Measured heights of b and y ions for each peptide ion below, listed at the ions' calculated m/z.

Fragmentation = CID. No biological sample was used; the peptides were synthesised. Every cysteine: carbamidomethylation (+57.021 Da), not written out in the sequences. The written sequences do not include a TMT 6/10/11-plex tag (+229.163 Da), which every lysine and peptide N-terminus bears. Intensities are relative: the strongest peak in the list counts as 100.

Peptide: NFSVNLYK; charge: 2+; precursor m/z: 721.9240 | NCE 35
766.466: 100 <y4> / 539.339: 86 <y2> / 952.567: 81 <y6> / 904.509: 65 <b6> / 376.276: 62 <y1> /
791.425: 61 <b5> / 578.314: 59 <b3> / 344.213: 54 <b1> / 677.382: 51 <b4> / 1099.635: 50 <y7> /
1067.572: 46 <b7> / 491.282: 44 <b2> / 865.534: 36 <y5> / 652.423: 35 <y3> / 550.321: 6 <y7^2+>

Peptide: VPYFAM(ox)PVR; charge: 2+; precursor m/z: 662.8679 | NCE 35
996.497: 100 <y8> / 329.239: 66 <b1> / 954.496: 9 <b6> / 807.460: 5 <b5> / 736.423: 4 <b4> /
589.355: 3 <b3> / 1150.617: 3 <b8> / 371.240: 2 <y3> / 498.752: 1 <y8^2+> / 899.444: 1 <y7>

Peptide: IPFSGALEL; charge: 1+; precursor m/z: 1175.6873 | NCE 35
833.440: 100 <y8> / 1044.593: 92 <b8> / 915.550: 49 <b7> / 802.466: 35 <b6> / 674.407: 13 <b4> /
731.429: 10 <b5> / 587.375: 9 <b3> / 343.254: 8 <b1> / 589.319: 4 <y6> / 440.307: 3 <b2>

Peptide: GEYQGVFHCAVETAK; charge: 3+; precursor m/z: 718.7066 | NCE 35
689.824: 100 <b10^2+> / 803.880: 86 <b12^2+> / 677.403: 83 <y4> / 654.306: 82 <b9^2+> / 739.358: 70 <b11^2+> /
548.361: 57 <y3> / 776.472: 55 <y5> / 1010.514: 53 <b7> / 574.290: 50 <b8^2+> / 847.509: 49 <y6> /
1007.539: 38 <y7> / 863.446: 36 <b6> / 447.313: 33 <y2> / 376.276: 29 <y1> / 572.803: 27 <y8^2+> /
854.404: 22 <b13^2+> / 889.922: 19 <b14^2+> / 646.337: 17 <y9^2+> / 707.356: 15 <b4> / 764.378: 12 <b5> /
1147.573: 11 <b8> / 869.943: 8 <y13^2+> / 504.273: 7 <y7^2+> / 416.234: 4 <b2> / 579.298: 4 <b3> /
1144.598: 4 <y8> / 695.871: 2 <y10^2+> / 724.382: 2 <y11^2+> / 1291.667: 2 <y9> / 788.411: 1 <y12^2+>

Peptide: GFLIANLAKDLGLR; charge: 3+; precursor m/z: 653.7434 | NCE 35
751.461: 100 <b10^2+> / 458.309: 46 <y4> / 836.514: 12 <b12^2+> / 893.056: 8 <b13^2+> / 547.344: 5 <b3> /
808.003: 5 <b11^2+> / 660.428: 4 <b4> / 693.947: 4 <b9^2+> / 763.485: 4 <y12^2+> / 845.508: 4 <b6> /
706.943: 3 <y11^2+> / 731.465: 3 <b5> / 434.260: 2 <b2> / 557.861: 2 <y8^2+> / 614.882: 2 <y9^2+> /
501.319: 1 <y7^2+> / 573.336: 1 <y5> / 958.592: 1 <b7> / 1001.630: 1 <y7>

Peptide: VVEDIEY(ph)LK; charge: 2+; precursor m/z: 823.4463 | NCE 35
672.377: 100 <b4> / 974.516: 75 <y5> / 376.276: 30 <y1> / 1317.654: 27 <y8> / 557.350: 26 <b3> /
914.503: 26 <b6> / 1089.543: 26 <y6> / 785.461: 25 <b5> / 732.389: 22 <y3> / 329.239: 21 <b1> /
1270.617: 19 <b8> / 428.307: 18 <b2> / 1157.533: 13 <b7> / 489.360: 12 <y2> / 1218.586: 7 <y7> /
861.432: 6 <y4> / 545.275: 4 <y6^2+>

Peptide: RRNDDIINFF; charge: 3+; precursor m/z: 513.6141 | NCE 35
613.844: 100 <b8^2+> / 687.378: 95 <b9^2+> / 443.738: 23 <b5^2+> / 556.822: 17 <b7^2+> / 386.271: 11 <b1> /
313.155: 8 <y2> / 166.086: 6 <y1> / 500.280: 5 <b6^2+> / 271.690: 2 <b2^2+> / 427.198: 1 <y3> /
542.372: 1 <b2>

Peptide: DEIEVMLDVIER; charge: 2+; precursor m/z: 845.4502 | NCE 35
1174.586: 100 <b8> / 516.314: 98 <y4> / 815.435: 43 <b5> / 716.366: 42 <b4> / 474.240: 36 <b2> /
1103.577: 27 <y9> / 974.534: 26 <y8> / 946.475: 24 <b6> / 1216.661: 23 <y10> / 587.324: 21 <b3> /
345.197: 19 <b1> / 1345.703: 18 <y11> / 1515.781: 16 <b11> / 875.466: 15 <y7> / 1273.655: 14 <b9> /
1059.559: 13 <b7> / 631.341: 9 <y5> / 744.425: 8 <y6> / 1386.739: 7 <b10> / 487.771: 3 <y8^2+> /
304.162: 2 <y2> / 417.246: 2 <y3> / 673.355: 2 <y11^2+>

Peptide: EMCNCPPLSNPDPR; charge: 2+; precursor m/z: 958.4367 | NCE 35
1644.702: 100 <b12> / 272.172: 16 <y2> / 924.357: 13 <b5> / 895.463: 9 <y8> / 992.516: 8 <y9> /
1432.622: 7 <b10> / 1318.579: 5 <b9> / 1231.547: 4 <b8> / 764.327: 3 <b4> / 359.213: 2 <b1> /
650.284: 2 <b3> / 685.326: 2 <y6> / 1152.547: 2 <y10> / 1557.661: 2 <y13> / 490.253: 1 <b2> /
598.294: 1 <y5> / 1021.410: 1 <b6> / 1266.590: 1 <y11> / 1426.620: 1 <y12>

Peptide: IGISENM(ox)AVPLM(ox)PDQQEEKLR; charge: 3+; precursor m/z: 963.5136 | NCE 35
580.335: 100 <y7^2+> / 1160.618: 89 <b9> / 1371.743: 56 <y9> / 1729.870: 44 <b14> / 1728.915: 33 <y12> /
513.360: 22 <b3> / 686.375: 22 <y9^2+> / 729.434: 22 <b5> / 843.477: 22 <b6> / 1061.550: 22 <b8> /
1273.643: 22 <y20^2+> / 1159.663: 11 <y7> / 1188.590: 11 <y18^2+> / 1357.711: 11 <b20^2+>